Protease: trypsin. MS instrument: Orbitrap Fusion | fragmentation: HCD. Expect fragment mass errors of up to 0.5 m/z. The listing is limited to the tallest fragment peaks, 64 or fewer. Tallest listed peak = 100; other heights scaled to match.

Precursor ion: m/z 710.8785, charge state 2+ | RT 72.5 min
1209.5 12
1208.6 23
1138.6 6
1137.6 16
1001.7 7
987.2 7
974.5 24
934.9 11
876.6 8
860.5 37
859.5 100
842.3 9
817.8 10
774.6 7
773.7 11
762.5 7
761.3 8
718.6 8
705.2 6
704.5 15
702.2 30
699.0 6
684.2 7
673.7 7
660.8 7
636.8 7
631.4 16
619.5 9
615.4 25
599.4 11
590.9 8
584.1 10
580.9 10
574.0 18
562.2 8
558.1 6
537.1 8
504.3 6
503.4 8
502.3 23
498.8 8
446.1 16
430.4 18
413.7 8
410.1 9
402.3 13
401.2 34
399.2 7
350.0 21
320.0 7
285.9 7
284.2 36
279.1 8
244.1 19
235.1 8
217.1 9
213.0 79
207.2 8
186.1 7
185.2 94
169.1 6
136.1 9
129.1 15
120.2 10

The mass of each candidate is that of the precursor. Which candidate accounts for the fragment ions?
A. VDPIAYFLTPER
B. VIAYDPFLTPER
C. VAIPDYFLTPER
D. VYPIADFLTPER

B, VIAYDPFLTPER. Matched ions (b and y): 6 for A, 13 for B, 7 for C and 5 for D.

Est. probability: 0.99
Peak labels:
y7: 859.5
a2: 185.2
b2: 213.0
y7 iso1: 860.5
b3: 284.2
y3: 401.2
prec-H2O++: 702.2
y5: 615.4
y8: 974.5
y4: 502.3
y10: 1208.6
y7++: 430.4
y9: 1137.6
y3 iso1: 402.3
y10 iso1: 1209.5
imm(F): 120.2
imm(Y): 136.1
y4 iso1: 503.4
b5: 562.2
y9 iso1: 1138.6